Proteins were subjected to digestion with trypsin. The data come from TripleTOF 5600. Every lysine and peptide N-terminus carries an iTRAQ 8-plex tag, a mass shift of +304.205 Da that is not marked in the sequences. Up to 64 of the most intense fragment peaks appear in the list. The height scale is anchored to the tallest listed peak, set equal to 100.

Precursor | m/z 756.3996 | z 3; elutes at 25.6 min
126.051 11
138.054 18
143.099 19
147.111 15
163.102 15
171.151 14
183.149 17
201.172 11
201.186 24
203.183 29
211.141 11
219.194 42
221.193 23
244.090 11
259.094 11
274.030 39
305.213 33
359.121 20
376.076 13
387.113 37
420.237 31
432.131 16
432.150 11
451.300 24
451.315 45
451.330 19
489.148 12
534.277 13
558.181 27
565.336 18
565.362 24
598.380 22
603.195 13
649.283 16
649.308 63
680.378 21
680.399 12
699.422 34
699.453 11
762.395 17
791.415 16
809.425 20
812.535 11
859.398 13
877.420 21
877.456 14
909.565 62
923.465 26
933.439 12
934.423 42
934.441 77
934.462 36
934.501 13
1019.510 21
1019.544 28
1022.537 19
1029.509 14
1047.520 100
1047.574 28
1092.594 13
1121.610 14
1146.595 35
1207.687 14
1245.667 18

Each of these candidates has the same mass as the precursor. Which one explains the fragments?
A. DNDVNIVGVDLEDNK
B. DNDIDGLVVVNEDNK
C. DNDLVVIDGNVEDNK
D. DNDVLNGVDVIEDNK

B.

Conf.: confident, 99%
Marked peaks: 1047.520 = b7 | 934.441 = b6 | 649.308 = b3 | 451.315 = y1 | 1146.595 = b8 | 305.213 = cleaved tag | 420.237 = b1 | 923.465 = y5 | 565.362 = y2 | 877.420 = b5 | 680.378 = y3 | 359.121 = internal NED | 809.425 = y4 | 1022.537 = y6 | 1245.667 = b9 | 762.395 = b4 | 791.415 = y4-H2O | 1029.509 = b7-H2O | 1121.610 = y7 | 534.277 = b2 | 859.398 = b5-H2O